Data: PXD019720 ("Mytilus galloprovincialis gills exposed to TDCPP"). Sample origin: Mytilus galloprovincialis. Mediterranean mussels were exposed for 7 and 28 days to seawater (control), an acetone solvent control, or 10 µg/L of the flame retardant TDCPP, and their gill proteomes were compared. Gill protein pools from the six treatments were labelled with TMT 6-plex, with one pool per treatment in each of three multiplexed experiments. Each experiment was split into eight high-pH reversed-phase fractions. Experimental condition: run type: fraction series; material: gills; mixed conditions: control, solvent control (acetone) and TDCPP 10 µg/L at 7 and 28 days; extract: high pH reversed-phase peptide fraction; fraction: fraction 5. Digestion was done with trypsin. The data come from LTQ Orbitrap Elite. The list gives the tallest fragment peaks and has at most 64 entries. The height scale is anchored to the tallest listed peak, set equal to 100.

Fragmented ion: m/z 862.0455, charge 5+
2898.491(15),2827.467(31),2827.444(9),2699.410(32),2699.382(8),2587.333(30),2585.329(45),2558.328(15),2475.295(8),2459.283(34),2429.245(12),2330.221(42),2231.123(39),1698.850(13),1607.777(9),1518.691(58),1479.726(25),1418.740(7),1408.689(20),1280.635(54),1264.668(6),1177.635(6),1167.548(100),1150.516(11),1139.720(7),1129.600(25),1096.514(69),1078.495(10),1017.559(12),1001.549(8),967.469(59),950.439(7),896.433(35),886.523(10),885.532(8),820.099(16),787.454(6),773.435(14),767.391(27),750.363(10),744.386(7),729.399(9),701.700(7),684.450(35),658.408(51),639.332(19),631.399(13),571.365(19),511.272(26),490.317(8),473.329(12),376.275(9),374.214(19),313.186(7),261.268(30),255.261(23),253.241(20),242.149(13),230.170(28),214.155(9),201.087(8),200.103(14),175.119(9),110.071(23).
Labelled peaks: {"y1 +R": 175.12, "y3 +AQ": 374.21, "y4 +H": 511.27, "y5 +Q": 639.33, "y6 +Q": 767.39, "y7 +E": 896.43, "y8 +A": 967.47, "y9 +E": 1096.51, "y10 +A": 1167.55, "y11 +L": 1280.64, "y12 +Q": 1408.69, "y13 +A": 1479.73, "y14 +Q": 1607.78, "b6": 885.53, "b8 +ED": 1129.60, "b11 +NC[Carbamidomethyl]D": 1518.69, "b14^3 +LNK[TMT6plex]": 701.70, "b15 +Q": 2231.12, "b15^3": 744.39, "b16 +V": 2330.22, "b17^3 +Q": 820.10, "b19 +QL": 2699.41, "b20 +Q": 2827.47, "b21 +A": 2898.49, "y6-17": 750.36, "y8-17": 950.44, "y9-18": 1078.50, "y10-17": 1150.52, "a3": 473.33, "int. QA": 200.10, "int. AE": 201.09, "int. QL-28": 214.16, "int. QL": 242.15, "int. LQA": 313.19, "imm H": 110.07, "tag ion": 230.17}
Top candidate: [TMT6plex]-SLARLDEDNC[Carbamidomethyl]DLNK[TMT6plex]QVQQLQAQLAEAEQQHAQR, 0.99
Mods: a TMT 6/10/11-plex tag on the N-terminus, carbamidomethylation on C10 and a TMT 6/10/11-plex tag on K14 | Elemental formula: C173[13C]8H299N55[15N]2O62S | Bond coverage: 20 of 32 | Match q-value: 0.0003 | Protein match: Rootletin (MGAL_10B045041, A0A8B6DSH5) | Location: 9-41 | Order taken from the database: S1-D6, E7-D8, N9-D11, L12-K14, Q18-L19, A31-Q32